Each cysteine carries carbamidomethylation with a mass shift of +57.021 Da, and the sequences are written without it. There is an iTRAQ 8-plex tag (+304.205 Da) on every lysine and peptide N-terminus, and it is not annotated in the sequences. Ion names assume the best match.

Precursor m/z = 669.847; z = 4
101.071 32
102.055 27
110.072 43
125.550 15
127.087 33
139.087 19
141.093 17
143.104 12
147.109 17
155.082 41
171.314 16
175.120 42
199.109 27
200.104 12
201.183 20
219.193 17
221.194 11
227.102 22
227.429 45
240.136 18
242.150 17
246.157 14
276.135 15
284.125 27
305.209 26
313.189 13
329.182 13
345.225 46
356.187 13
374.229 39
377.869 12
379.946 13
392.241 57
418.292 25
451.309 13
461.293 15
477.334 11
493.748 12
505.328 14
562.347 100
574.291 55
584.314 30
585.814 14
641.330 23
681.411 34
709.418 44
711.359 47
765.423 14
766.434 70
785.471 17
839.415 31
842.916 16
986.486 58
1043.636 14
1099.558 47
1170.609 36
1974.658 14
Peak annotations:
m/z 175.120: y1 +R
m/z 246.157: y2 +A
m/z 345.225: y3 +V
m/z 574.291: y6 +GGD
m/z 711.359: y7 +H
m/z 356.187: y7^2
m/z 839.415: y8 +Q
m/z 986.486: y9 +F
m/z 493.748: y9^2
m/z 1099.558: y10 +L
m/z 1170.609: y11 +A
m/z 585.814: y11^2
m/z 842.916: y16^2
m/z 392.241: b1 +S
m/z 505.328: b2 +L
m/z 562.347: b3 +G
m/z 709.418: b4 +F
m/z 766.434: b5 +G
m/z 641.330: y12-17^2
m/z 477.334: a2
m/z 127.087: GP-28 internal
m/z 155.082: GP internal
m/z 199.109: PE-28 internal
m/z 200.104: QA internal
m/z 227.102: PE internal
m/z 242.150: LQ internal
m/z 276.135: FQ internal
m/z 284.125: GPE internal
m/z 313.189: LQA internal
m/z 329.182: SLQ internal
m/z 101.071: imm(Q)
m/z 102.055: imm(E)
m/z 110.072: imm(H)
Leading candidate: SLGFGPEEGSLQALFQHGGDVAR [high, 99%]
Chemical formula: C111[13C]7H182N33[15N]O37
Monoisotopic mass: 2675.3610 Da
Intensity explained: 69%
Bond coverage: 15 of 22
Source protein: E3 ubiquitin-protein ligase RNF31 (RNF31, A0A452G9V5)
Residues: 579-601
Protein's organism: Capra hircus
Measured neutral mass: 2675.359 Da
Order not fixed by the main ion series: P6-E7, E8-Q12, G18-D20

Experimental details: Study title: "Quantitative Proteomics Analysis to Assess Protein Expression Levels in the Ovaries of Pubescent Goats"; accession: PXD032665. The origin of the sample is Capra hircus. Recorded for this sample: strain: Anhui white goat; material: ovary; itraq mix: prepubertal and pubertal ovaries. Digestion enzyme: trypsin. Measured on Q Exactive HF.